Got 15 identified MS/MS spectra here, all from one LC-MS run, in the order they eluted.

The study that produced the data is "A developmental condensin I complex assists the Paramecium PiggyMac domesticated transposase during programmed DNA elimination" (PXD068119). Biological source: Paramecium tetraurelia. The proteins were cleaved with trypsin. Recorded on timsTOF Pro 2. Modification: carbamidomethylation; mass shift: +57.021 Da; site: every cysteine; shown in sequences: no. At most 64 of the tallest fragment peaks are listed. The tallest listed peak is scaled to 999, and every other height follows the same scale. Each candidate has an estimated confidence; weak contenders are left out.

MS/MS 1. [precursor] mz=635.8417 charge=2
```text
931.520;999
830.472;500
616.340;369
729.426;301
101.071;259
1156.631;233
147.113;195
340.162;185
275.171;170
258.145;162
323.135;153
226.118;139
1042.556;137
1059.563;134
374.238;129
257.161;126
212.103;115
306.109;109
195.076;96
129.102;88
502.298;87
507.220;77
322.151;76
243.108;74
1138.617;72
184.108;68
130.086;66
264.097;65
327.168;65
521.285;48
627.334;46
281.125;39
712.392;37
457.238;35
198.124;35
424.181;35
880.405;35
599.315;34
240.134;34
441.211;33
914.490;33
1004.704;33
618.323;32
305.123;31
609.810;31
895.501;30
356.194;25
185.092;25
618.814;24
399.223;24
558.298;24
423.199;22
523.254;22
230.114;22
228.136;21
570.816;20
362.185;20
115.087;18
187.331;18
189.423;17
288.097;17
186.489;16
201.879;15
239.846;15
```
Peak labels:
147.113: y1+ +K
275.171: y2+ +Q
374.238: y3+ +V
502.298: y4+ +Q
616.340: y5+ +N
729.426: y6+ +L
830.472: y7+ +T
931.520: y8+ +T
1156.631: y10+ +PQ
212.103: b2+ +NP
340.162: b3+ +Q
441.211: b4+ +T
129.102: y1-H2O+
130.086: y1-NH3+
257.161: y2-H2O+
258.145: y2-NH3+
599.315: y5-NH3+
712.392: y6-NH3+
914.490: y8-NH3+
1042.556: y9-NH3+
521.285: y9-H2O++
1138.617: y10-H2O+
195.076: b2-NH3+
322.151: b3-H2O+
323.135: b3-NH3+
423.199: b4-H2O+
424.181: b4-NH3+
184.108: a2+
198.124: internal-PQ-CO
226.118: internal-PQ
228.136: internal-LN
230.114: internal-QT
243.108: internal-NQ
327.168: internal-PQT
356.194: internal-LNQ
457.238: internal-TLNQ
101.071: imm. Q
Candidate sequences:
  NPQTTLNQVQK - 99%
Molecular formula: C53H91N17O19
Intensity explained: 84%
Cleavages seen: 10 of 10
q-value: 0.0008

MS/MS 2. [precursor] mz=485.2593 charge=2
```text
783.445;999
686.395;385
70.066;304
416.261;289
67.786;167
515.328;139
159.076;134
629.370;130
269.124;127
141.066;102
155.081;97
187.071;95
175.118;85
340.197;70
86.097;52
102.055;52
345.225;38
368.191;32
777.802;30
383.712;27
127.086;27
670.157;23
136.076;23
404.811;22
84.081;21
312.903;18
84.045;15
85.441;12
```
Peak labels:
175.118: y1+ +R
345.225: y3+ +GI
416.261: y4+ +A
515.328: y5+ +V
629.370: y6+ +N
686.395: y7+ +G
783.445: y8+ +P
187.071: b2+ +GE
383.712: y8-NH3++
159.076: a2+
127.086: internal-PG-CO
155.081: internal-PG
269.124: internal-PGN
368.191: internal-PGNV
70.066: imm. P
84.045: imm. E-H2O
86.097: imm. L/I
102.055: imm. E
Candidate sequences:
  GEPGNVAGIR - 99%
Molecular formula: C40H68N14O14
Intensity explained: 86%
Cleavages seen: 7 of 9
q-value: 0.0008

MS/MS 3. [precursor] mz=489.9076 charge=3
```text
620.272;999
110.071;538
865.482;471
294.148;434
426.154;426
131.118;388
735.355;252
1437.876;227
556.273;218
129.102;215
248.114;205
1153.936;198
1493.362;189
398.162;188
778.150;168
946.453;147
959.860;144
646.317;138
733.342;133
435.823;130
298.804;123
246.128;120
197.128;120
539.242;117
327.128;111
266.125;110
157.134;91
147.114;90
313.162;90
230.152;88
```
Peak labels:
147.114: y1+ +K
294.148: y2+ +M(+15.99)
620.272: y5+ +PND
733.342: y6+ +I
539.242: b5+
735.355: b7+ +PV
129.102: y1-H2O+
230.152: y2-CH4SO+
556.273: y5-CH4SO+
865.482: y8-CH4SO+
246.128: a2+
266.125: internal-GAH
327.128: internal-PND
426.154: internal-CGAH
110.071: imm. H
Candidate sequences:
  LCGAHPVIPNDM(+15.99)K - 90%
Molecular formula: C62H102N18O19S2
Intensity explained: 63%
Cleavages seen: 5 of 12
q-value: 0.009

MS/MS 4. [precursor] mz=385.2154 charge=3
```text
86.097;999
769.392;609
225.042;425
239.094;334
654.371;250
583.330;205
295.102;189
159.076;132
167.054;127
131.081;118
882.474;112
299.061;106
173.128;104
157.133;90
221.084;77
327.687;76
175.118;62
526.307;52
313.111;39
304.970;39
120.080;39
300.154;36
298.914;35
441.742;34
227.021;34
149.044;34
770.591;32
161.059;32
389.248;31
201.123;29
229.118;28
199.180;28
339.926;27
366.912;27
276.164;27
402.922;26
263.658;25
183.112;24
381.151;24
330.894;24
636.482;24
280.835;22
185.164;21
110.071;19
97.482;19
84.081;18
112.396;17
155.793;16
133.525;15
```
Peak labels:
175.118: y1+ +R
276.164: y2+ +T
389.248: y3+ +L
526.307: y4+ +H
263.658: y4++
583.330: y5+ +G
654.371: y6+ +A
327.687: y6++
769.392: y7+ +D
882.474: y8+ +L
441.742: y8++
201.123: b2+ +IS
183.112: b2-H2O+
173.128: a2+
131.081: internal-SA-CO
159.076: internal-SA
229.118: internal-LD
300.154: internal-ALD
381.151: internal-DAGH
86.097: imm. L/I
110.071: imm. H
Candidate sequences:
  ISALDAGHLTR - 99%
Molecular formula: C49H84N16O16
Intensity explained: 61%
Cleavages seen: 9 of 10
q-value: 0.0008

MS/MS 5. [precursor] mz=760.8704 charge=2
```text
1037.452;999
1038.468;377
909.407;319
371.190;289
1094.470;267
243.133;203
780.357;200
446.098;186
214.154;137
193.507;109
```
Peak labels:
780.357: y6+
909.407: y7+ +E
1037.452: y8+ +Q
243.133: b2+ +IE
371.190: b3+ +Q
Candidate sequences:
  IEQIQEYQEANR - 90%
Molecular formula: C64H101N19O24
Intensity explained: 65%
Cleavages seen: 5 of 11
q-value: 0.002

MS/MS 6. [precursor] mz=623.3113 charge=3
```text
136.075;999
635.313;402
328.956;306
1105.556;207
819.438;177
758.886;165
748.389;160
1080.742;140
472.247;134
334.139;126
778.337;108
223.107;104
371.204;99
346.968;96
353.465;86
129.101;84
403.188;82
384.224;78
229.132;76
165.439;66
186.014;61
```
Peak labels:
371.204: y3+ +HSK
472.247: y4+ +T
635.313: y5+ +Y
748.389: y6+ +I
819.438: y7+ +A
1105.556: y10+ +TNA
758.886: y15++
129.101: y1-H2O+
334.139: b3-H2O+
136.075: imm. Y
Candidate sequences:
  TSYPASGVTNAAIYTHSK - 90%
Molecular formula: C82H126N22O28
Intensity explained: 68%
Cleavages seen: 7 of 17
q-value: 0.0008

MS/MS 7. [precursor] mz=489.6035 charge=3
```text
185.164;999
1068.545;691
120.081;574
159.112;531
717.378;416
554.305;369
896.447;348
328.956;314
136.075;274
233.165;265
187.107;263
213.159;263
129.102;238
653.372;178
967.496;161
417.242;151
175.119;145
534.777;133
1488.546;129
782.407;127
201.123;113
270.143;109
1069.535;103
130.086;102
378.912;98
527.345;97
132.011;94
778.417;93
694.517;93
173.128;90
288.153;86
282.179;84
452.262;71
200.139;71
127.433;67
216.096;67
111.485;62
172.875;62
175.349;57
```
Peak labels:
175.119: y1+ +R
417.242: y3+ +LE
554.305: y4+ +H
653.372: y5+ +V
782.407: y6+ +E
896.447: y7+ +N
967.496: y8+ +A
1068.545: y9+ +T
534.777: y9++
213.159: b2+ +VL
282.179: b3-H2O+
185.164: a2+
159.112: internal-SV-CO
173.128: internal-LS-CO
187.107: internal-SV
201.123: internal-LS
270.143: internal-SVT-H2O
288.153: internal-SVT
Candidate sequences:
  VLSVTANEVHLER - 99%
Molecular formula: C63H107N19O21
Intensity explained: 59%
Cleavages seen: 9 of 12
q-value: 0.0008

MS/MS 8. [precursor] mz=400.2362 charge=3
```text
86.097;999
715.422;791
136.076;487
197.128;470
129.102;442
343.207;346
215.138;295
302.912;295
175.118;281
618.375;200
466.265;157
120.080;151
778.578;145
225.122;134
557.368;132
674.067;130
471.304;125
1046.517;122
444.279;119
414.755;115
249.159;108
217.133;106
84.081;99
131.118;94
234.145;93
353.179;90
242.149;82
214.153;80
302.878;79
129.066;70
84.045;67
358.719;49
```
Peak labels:
175.118: y1+ +R
343.207: y3+ +PA
471.304: y4+ +K
618.375: y5+ +F
715.422: y6+ +P
414.755: y7++ +I
242.149: b2+ +QI
225.122: b2-NH3+
353.179: b3-H2O+
466.265: b4-H2O+
214.153: a2+
84.045: imm. E-H2O
84.081: imm. K-NH3
86.097: imm. L/I
120.080: imm. F
Candidate sequences:
  QIEIPFKPAR - 99%
Molecular formula: C56H91N15O14
Intensity explained: 53%
Cleavages seen: 7 of 9
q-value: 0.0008

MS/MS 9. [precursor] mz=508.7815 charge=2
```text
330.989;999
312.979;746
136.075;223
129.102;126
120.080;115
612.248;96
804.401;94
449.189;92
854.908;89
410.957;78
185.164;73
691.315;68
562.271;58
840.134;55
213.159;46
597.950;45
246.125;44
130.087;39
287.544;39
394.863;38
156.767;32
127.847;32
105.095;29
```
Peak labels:
449.189: y3+ +CNR
562.271: y4+ +L
691.315: y5+ +E
804.401: y6+ +I
213.159: b2+ +VL
185.164: a2+
Candidate sequences:
  VLIELCNR - 90%
Molecular formula: C43H77N13O13S
Intensity explained: 13%
Cleavages seen: 4 of 7
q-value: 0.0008

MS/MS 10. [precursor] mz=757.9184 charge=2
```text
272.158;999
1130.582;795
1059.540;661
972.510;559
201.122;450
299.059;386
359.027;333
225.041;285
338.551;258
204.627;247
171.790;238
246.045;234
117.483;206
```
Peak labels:
972.510: y9+
1059.540: y10+ +S
1130.582: y11+ +A
201.122: b2+ +SL
272.158: b3+ +A
Candidate sequences:
  SLALASTNQAVINGR - 90%
Molecular formula: C63H111N21O22
Intensity explained: 61%
Cleavages seen: 5 of 14
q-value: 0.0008

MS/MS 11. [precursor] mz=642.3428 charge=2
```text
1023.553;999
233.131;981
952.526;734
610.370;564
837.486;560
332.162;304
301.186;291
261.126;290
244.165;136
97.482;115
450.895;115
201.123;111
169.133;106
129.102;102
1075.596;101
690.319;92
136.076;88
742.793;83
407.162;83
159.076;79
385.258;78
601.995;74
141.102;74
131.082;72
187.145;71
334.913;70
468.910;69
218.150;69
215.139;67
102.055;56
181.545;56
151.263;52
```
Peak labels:
385.258: y3+ +PIR
610.370: y5+ +PQ
837.486: y8+ +GGL
952.526: y9+ +D
1023.553: y10+ +A
261.126: b2+ +M(+15.99)I
332.162: b3+ +A
233.131: a2+
Candidate sequences:
  M(+15.99)IADGGLPQPIR - 90%
Molecular formula: C55H94N16O17S
Intensity explained: 67%
Cleavages seen: 5 of 11
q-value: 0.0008

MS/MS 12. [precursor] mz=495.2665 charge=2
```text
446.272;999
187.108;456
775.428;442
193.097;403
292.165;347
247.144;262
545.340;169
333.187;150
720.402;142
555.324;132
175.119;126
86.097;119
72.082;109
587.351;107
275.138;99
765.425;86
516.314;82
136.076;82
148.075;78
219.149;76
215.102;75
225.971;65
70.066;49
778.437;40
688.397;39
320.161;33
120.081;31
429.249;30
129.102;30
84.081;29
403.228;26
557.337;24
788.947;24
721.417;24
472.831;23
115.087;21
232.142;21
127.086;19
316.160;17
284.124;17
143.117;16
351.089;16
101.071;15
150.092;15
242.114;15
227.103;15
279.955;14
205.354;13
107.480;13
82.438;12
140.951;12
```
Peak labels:
175.119: y1+ +R
403.228: y3+ +LD
516.314: y4+ +I
587.351: y5+ +A
688.397: y6+ +T
775.428: y7+ +S
215.102: b2+ +DV
284.124: b3-H2O+
187.108: a2+
72.082: imm. V
86.097: imm. L/I
Candidate sequences:
  DVSTAILDR - 99%
Molecular formula: C41H72N12O16
Intensity explained: 30%
Cleavages seen: 6 of 8
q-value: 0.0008

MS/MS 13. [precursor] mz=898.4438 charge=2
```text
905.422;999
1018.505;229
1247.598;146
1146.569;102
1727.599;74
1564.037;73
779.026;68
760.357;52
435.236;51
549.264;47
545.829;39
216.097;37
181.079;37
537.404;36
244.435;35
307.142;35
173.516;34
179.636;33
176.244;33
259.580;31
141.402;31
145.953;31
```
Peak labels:
435.236: y3+ +PYR
905.422: y7+
1018.505: y8+ +L
1146.569: y9+ +Q
1247.598: y10+ +T
549.264: b5+
760.357: b7-H2O+
216.097: internal-TN
Candidate sequences:
  LGTNYTQLPVNCPYR - 90%
Molecular formula: C79H122N22O24S
Intensity explained: 74%
Cleavages seen: 5 of 14
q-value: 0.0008

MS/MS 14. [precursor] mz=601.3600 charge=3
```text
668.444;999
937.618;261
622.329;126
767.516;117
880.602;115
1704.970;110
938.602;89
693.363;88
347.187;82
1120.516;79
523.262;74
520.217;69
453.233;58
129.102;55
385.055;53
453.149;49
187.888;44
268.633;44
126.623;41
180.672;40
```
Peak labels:
668.444: y6+
767.516: y7+ +V
880.602: y8+ +I
937.618: y9+ +G
523.262: b6+
622.329: b7+ +V
693.363: b8+ +A
347.187: b8++
Candidate sequences:
  HAAATAVAATGIVPLVLAR - 90%
Molecular formula: C81H140N24O22
Intensity explained: 72%
Cleavages seen: 7 of 18
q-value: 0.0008

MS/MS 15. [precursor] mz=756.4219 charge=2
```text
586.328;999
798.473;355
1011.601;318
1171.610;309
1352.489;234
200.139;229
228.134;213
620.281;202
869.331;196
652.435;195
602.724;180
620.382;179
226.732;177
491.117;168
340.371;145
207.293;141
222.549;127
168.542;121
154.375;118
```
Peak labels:
586.328: y6+
798.473: y8+ +LV
1011.601: y10+ +NV
1171.610: y11+ +C
228.134: b2+ +NI
200.139: a2+
Candidate sequences:
  NILCNVLVPVGASR - 90%
Molecular formula: C65H114N20O19S
Intensity explained: 53%
Cleavages seen: 5 of 13
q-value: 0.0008